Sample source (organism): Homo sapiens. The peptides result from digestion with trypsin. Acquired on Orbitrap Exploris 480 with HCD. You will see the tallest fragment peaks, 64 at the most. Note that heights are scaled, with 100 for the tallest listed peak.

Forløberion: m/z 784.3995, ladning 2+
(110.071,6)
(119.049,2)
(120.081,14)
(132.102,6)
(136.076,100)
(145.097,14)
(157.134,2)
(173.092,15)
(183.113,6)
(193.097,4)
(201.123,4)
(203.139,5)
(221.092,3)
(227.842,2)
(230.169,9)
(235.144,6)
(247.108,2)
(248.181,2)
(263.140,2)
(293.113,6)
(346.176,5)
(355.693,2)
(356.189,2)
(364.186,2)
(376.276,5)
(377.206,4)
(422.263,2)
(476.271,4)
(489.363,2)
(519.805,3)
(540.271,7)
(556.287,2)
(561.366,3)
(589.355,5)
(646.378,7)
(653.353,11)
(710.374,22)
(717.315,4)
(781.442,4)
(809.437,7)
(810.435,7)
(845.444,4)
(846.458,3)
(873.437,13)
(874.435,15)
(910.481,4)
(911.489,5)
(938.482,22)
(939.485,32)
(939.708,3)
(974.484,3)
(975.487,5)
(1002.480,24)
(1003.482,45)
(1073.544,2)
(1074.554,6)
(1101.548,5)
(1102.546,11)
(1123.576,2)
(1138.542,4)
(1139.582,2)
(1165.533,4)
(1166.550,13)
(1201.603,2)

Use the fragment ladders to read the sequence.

Precursor m/z 784.3995 at 2+ works out to 1566.784 Da neutral mass.

Here is the b series, read from the N-terminus and starting from a proton (1.007):
b1 377.206: +376.199 = M(+15.99) with the terminal +229.16
b2 540.271: +163.065 = Y
b3 653.353: +113.082 = L/I
b4 710.374: +57.021 = G
b5 873.437: +163.063 = Y
b6 1002.480: +129.043 = E
b7 1165.533: +163.053 = Y
Remaining mass between the last b ion and MH+ - H2O: 384.25 = a gap, left open

Result: [TMT6plex]-M[Oxidation]YLGYEY<gap 384.25>, incomplete where a mass is shown. Leu and Ile weigh the same, so both are written L.

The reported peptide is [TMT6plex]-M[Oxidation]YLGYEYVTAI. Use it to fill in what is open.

- VTAI: calculated 384.237, observed 384.25
Whole peptide: calculated 1566.784 Da, measured 1566.784.

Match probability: 99%
Peak labels: 132.102 y1, 136.076 imm Y, 203.139 y2, 230.169 whole tag, 346.176 int(YVT-H2O), 364.186 int(YVT), 377.206 b1, 476.271 b2-CH4SO, 540.271 b2, 589.355 b3-CH4SO, 646.378 b4-CH4SO, 653.353 b3, 710.374 b4, 809.437 b5-CH4SO, 810.435 b5-CH4SO iso1, 845.444 a5, 873.437 b5, 938.482 b6-CH4SO, 974.484 a6, 1002.480 b6, 1101.548 b7-CH4SO, 1165.533 b7